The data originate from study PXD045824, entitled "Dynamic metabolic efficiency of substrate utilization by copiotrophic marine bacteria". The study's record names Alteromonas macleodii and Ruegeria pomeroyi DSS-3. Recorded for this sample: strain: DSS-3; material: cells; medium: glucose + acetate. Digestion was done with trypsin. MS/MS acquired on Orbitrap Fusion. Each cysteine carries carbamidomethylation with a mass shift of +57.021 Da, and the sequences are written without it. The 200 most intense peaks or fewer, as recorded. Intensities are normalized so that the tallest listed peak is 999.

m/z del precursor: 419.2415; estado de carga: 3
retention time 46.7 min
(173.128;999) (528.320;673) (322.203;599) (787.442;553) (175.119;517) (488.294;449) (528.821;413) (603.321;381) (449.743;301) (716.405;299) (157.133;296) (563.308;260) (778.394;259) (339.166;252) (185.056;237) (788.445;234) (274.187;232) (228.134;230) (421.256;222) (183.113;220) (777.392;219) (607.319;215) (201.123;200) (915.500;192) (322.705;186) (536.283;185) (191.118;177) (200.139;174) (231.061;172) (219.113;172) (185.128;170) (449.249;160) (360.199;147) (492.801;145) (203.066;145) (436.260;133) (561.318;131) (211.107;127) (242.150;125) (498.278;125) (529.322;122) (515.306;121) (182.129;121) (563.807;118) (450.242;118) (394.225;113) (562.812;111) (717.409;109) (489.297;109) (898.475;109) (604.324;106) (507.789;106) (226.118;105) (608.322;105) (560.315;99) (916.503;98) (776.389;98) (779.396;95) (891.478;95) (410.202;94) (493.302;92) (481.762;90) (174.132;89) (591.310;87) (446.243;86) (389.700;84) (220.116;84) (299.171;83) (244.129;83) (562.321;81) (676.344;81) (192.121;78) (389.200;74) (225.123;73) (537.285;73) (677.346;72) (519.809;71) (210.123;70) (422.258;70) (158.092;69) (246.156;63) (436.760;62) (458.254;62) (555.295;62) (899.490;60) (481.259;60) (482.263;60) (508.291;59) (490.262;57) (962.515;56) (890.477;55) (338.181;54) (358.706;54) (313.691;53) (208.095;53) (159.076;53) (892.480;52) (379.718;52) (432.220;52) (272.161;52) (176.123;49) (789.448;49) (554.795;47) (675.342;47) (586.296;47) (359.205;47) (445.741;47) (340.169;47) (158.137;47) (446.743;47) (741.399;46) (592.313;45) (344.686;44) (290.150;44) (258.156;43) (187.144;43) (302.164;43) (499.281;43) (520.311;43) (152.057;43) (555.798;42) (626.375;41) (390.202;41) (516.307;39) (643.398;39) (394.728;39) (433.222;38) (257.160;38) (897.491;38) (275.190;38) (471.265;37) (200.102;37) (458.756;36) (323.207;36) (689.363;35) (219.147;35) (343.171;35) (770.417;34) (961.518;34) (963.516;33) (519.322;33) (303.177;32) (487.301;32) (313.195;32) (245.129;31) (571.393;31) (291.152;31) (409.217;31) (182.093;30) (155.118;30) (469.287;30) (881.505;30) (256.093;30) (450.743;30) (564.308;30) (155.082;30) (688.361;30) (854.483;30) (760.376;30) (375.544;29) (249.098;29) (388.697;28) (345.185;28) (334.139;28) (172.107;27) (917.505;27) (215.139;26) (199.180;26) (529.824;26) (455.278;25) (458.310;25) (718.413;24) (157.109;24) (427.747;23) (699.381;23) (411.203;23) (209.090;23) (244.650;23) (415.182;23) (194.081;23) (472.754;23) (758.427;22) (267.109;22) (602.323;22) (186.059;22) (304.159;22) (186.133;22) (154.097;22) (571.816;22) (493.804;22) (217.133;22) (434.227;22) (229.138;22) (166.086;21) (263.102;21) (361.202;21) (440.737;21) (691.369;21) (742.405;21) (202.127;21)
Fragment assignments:
* 175.12 = y1 +R
* 246.16 = y2 +A
* 360.20 = y3 +N
* 488.29 = y4 +K
* 244.65 = y4(2+)
* 603.32 = y5 +D
* 302.16 = y5(2+)
* 716.41 = y6 +L
* 358.71 = y6(2+)
* 787.44 = y7 +A
* 394.23 = y7(2+)
* 915.50 = y8 +Q
* 458.25 = y8(2+)
* 507.79 = y9(2+) +V
* 571.82 = y10(2+) +Q
* 242.15 = b2 +IQ
* 157.11 = y1-H2O
* 158.09 = y1-NH3
* 343.17 = y3-NH3
* 471.27 = y4-NH3
* 586.30 = y5-NH3
* 699.38 = y6-NH3
* 770.42 = y7-NH3
* 897.49 = y8-H2O
* 898.48 = y8-NH3
* 449.25 = y8-H2O(2+)
* 449.74 = y8-NH3(2+)
* 562.81 = y10-H2O(2+)
* 563.31 = y10-NH3(2+)
* 225.12 = b2-NH3
* 299.17 = int(VQA)
* 176.12 = y1+i
* 359.21 = y6(2+)+i
* 361.20 = y3+i
* 394.73 = y7(2+)+i
* 450.24 = y8-NH3(2+)+i
* 450.74 = y8-NH3(2+)+2i
* 458.76 = y8(2+)+i
* 489.30 = y4+i
* 508.29 = y9(2+)+i
* 563.81 = y10-NH3(2+)+i
* 564.31 = y10-NH3(2+)+2i
* 604.32 = y5+i
* 717.41 = y6+i
* 718.41 = y6+2i
* 788.45 = y7+i
* 789.45 = y7+2i
* 916.50 = y8+i
* 917.51 = y8+2i
Matches: {"IQVQALDKNAR": "high, 99%"}
Molecular formula: C53H94N18O17
Precursor mass error: -1.4 ppm
Intensity explained: 31%
Bonds covered: 10 of 10
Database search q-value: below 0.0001
Organism: Ruegeria pomeroyi
Precursor neutral mass: 1254.703 Da
Likely co-fragmented peptide: SIALLDKPSRR (3+), giving b2 201.12, b3 272.16, y4 515.31, y5 643.40, y6 758.43